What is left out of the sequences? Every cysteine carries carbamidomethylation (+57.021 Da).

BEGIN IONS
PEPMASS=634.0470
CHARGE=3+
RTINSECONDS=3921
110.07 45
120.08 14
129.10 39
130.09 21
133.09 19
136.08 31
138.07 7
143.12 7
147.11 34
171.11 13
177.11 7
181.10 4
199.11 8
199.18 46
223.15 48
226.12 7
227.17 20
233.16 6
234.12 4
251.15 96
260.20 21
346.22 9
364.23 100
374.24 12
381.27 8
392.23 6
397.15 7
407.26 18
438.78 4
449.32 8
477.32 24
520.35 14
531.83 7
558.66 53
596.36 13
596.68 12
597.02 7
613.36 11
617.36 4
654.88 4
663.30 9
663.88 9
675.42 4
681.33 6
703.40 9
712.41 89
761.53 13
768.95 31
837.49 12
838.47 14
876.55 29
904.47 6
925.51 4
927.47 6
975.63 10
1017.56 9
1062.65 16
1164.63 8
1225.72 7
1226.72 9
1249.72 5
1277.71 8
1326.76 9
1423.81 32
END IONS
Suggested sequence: ILHLPTYSVDKLLFLK
Confidence in the match: 0.99
PTMs: none | Theoretical neutral mass: 1899.1234 Da | Explained intensity: 88% | Bonds covered: 14 of 15 | Source protein: Serine/threonine-protein kinase ULK4 (ULK4, Q96C45) | Observed mass: 1899.119 Da | Residues the ladder does not order: K11-L12
Fragment assignments:
- y_1+, 147.11
- y_2+, 260.20
- y_3+, 407.26
- y_4+, 520.35
- y_6+, 761.53
- y_6++, 381.27
- y_7+, 876.55
- y_7++, 438.78
- y_8+, 975.63
- y_9+, 1062.65
- y_9++, 531.83
- y_10+, 1225.72
- y_10++, 613.36
- y_11+, 1326.76
- y_11++, 663.88
- y_12+, 1423.81
- y_12++, 712.41
- y_13++, 768.95
- y_14++, 837.49
- y_14+++, 558.66
- y_15+++, 596.36
- b_2+, 227.17
- b_3+, 364.23
- b_4+, 477.32
- b_6+, 675.42
- b_7+, 838.47
- b_8+, 925.51
- y_1-H2O+, 129.10
- y_1-NH3+, 130.09
- y_11-H2O++, 654.88
- y_12-H2O++, 703.40
- b_3-H2O+, 346.22
- a_2+, 199.18
- a_4+, 449.32
- internal PT-CO, 171.11
- internal PT-H2O, 181.10
- internal PT, 199.11
- internal LH-CO, 223.15
- internal LH, 251.15
- internal LLF, 374.24
- internal PTYSVD, 663.30
- immonium H, 110.07
- immonium F, 120.08
- immonium Y, 136.08
- y_10+ iso1, 1226.72

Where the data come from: Sampled organism(s): Homo sapiens. Protease used: trypsin. MS/MS fragmentation: HCD.